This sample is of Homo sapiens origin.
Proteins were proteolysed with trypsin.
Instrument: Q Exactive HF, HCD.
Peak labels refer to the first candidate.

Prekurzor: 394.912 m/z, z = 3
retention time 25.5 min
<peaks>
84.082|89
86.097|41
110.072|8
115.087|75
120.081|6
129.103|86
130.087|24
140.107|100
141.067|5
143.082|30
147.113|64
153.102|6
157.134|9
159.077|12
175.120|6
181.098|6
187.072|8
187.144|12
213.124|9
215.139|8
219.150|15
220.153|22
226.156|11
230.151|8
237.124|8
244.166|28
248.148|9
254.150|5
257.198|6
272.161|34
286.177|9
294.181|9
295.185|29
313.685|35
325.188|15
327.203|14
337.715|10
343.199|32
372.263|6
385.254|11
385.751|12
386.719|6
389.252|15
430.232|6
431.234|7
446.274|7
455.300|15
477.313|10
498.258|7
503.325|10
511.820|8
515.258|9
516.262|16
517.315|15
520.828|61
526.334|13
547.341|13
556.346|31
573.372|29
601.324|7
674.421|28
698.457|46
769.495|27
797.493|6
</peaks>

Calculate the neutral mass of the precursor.
1181.714 Da, calculated as (m/z − 1.00728) × 3.

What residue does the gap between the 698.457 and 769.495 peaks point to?
The step is 71.038; alanine (A) has residue mass 71.037 and matches it.

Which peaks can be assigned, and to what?
84.082 K-NH3 immonium, 129.103 y1-H2O, 115.087 a2, 147.113 y1, 520.828 y9^2, 698.457 y6, 343.199 ASK[Propionyl] internal, 556.346 y10^2, 143.082 b2, 244.166 y2, 769.495 y7, 130.087 y1-NH3, 325.188 ASK[Propionyl]-H2O internal, 455.300 PTKK internal, 327.203 PTK internal, 547.341 y10-H2O^2, 385.254 y7^2, 226.156 y2-H2O, 477.313 y8^2, 511.820 y9-H2O^2, 372.263 y3

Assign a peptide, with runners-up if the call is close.
- AASK[Propionyl]APTKKPK	90%